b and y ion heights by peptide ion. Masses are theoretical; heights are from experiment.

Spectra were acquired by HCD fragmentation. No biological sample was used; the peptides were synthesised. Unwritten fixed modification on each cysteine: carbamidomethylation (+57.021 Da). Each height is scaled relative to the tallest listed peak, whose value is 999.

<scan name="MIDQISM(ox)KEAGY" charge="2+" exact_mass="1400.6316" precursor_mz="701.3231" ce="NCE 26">
<mz_values>801.345 182.081 1157.514 488.217 239.103 245.132 914.429 601.301 567.277 360.159 714.313 1092.506 579.261 546.757 1163.543 1220.565 310.140</mz_values>
<intensity_values>999 991 754 651 620 542 384 355 340 291 287 284 212 181 174 160 132</intensity_values>
<annotation>"y7+" "y1+" "y10+" "b4+" "y2+" "b2+" "y8+" "b5+" "y5+" "b3+" "y6+" "b9+" "y10++" "b9++" "b10+" "b11+" "y3+"</annotation>
</scan>

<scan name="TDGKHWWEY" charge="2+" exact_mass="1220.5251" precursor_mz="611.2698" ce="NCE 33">
<mz_values>182.081 725.337 911.416 503.233 217.082 520.733 456.212 1005.458 560.746 539.257 1040.458 820.341 311.124 402.198 497.203 1120.485 274.103 683.282 948.436</mz_values>
<intensity_values>999 744 709 441 419 332 296 212 195 184 160 117 116 88 78 70 49 42 28</intensity_values>
<annotation>"y1+" "b6+" "b7+" "y7++" "b2+" "b8++" "b7++" "y7+" "y8++" "b5+" "b8+" "y5+" "y2+" "b4+" "y3+" "y8+" "b3+" "y4+" "y6+"</annotation>
</scan>

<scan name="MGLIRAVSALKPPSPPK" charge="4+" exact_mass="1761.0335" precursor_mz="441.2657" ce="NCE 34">
<mz_values>622.356 341.218 311.682 244.166 525.303 286.173 147.113 428.250 544.338 750.451 899.513 189.069 171.113 263.155 863.535 642.376 302.153 413.253 375.729 560.840 1012.597</mz_values>
<intensity_values>999 697 522 285 263 197 167 124 105 96 89 87 68 56 36 35 35 29 29 26 23</intensity_values>
<annotation>"y6+" "y3+" "y6++" "y2+" "y5+" "b5++" "y1+" "y4+" "y16+++" "y7+" "b9+" "b2+" "y3++" "y5++" "y8+" "b6+" "b3+" "b12+++" "y7++" "y11++" "b10+"</annotation>
</scan>

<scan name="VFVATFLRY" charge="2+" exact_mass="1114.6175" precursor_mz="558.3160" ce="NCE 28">
<mz_values>869.488 770.420 247.144 699.382 346.213 598.335 1016.556 451.266 417.250 338.182 934.551 435.248 508.782 518.297 182.081 350.195 467.779 665.366</mz_values>
<intensity_values>999 802 717 375 161 138 121 59 37 26 17 17 16 15 10 7 6 4</intensity_values>
<annotation>"y7+" "y6+" "b2+" "y5+" "b3+" "y4+" "y8+" "y3+" "b4+" "y2+" "b8+" "y7++" "y8++" "b5+" "y1+" "y5++" "b8++" "b6+"</annotation>
</scan>

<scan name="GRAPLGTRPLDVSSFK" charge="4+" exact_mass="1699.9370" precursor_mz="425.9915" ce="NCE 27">
<mz_values>603.828 567.823 285.167 468.245 381.213 147.113 382.220 575.317 567.314 617.357 294.181 660.370 214.130 191.614 510.309 660.873 405.241 495.304 234.626 682.341 892.477 552.325 284.160 248.156 276.666 446.742 440.918 472.933 270.496 383.880 453.767</mz_values>
<intensity_values>999 878 557 319 121 113 90 89 87 87 84 71 56 50 43 42 35 32 25 22 20 15 13 13 9 6 5 5 4 4 3</intensity_values>
<annotation>"y11++" "b11++" "b3+" "y4+" "y3+" "y1+" "b4+" "y10++" "y5+" "b12++" "y2+" "y12++" "b2+" "b4++" "b10++" "b13++" "b8++" "b5+" "y4++" "y6+" "y8+" "b6+" "y5++" "b5++" "b6++" "y8++" "b13+++" "y13+++" "b8+++" "y10+++" "b9++"</annotation>
</scan>

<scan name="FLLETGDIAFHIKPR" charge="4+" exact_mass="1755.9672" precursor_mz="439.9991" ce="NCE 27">
<mz_values>434.761 491.303 325.708 548.817 577.327 399.243 261.160 513.351 627.851 400.267 650.410 374.244 503.286 776.383 272.172 692.373 327.871 797.478 868.515 661.356 175.119 604.334 366.214 418.903 748.915</mz_values>
<intensity_values>999 429 332 317 314 298 266 217 173 132 121 113 96 96 76 58 55 51 38 23 18 18 17 16 11</intensity_values>
<annotation>"y7++" "y8++" "y5++" "y9++" "y10++" "y6++" "b2+" "y4+" "y11++" "y3+" "y5+" "b3+" "b4+" "b7+" "y2+" "y12++" "y8+++" "y6+" "y7+" "b6+" "y1+" "b5+" "y9+++" "y11+++" "y13++"</annotation>
</scan>